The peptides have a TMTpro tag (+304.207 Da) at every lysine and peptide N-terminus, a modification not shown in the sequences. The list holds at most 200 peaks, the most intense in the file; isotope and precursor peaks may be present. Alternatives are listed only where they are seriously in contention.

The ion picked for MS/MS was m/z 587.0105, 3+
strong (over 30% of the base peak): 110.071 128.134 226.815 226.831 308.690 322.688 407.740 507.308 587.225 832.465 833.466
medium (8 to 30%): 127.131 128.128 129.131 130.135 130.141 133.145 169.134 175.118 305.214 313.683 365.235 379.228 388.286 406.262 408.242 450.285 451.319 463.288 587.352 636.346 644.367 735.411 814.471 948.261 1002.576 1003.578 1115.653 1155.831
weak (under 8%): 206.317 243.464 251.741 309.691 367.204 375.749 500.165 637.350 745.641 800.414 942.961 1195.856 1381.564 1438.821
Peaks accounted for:
y1 175.118
y5 636.346
y6 735.411
y7 832.465
y9 1002.576
y10 1115.653
b1 406.262
b2 507.308
b3 644.367
b3++ 322.688
b4++ 379.228
b5 814.471
b5++ 407.740
b3-H2O++ 313.683
imm(H) 110.071
tag ion 305.214
reporter ion 127.131
reporter ion 128.128
reporter ion 128.134
reporter ion 129.131
reporter ion 130.135
reporter ion 130.141
reporter ion 133.145
b5++ iso1 408.242
y5 iso1 637.350
y7 iso1 833.466
y9 iso1 1003.578
Possible peptides: {"TTHLGLPVFNTVR": "confident"}
Formula: C74[13C]7H132N20[15N]2O21
Calculated monoisotopic mass: 1758.0113 Da
Precursor mass error: -0.9 ppm
Matched intensity: 58%
Backbone bonds with an ion: 9 of 12
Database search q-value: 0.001
Measured neutral mass: 1758.010 Da
Stretches of unproven order: F9-V12

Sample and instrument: Protease: trypsin. Instrument: Orbitrap Fusion Lumos.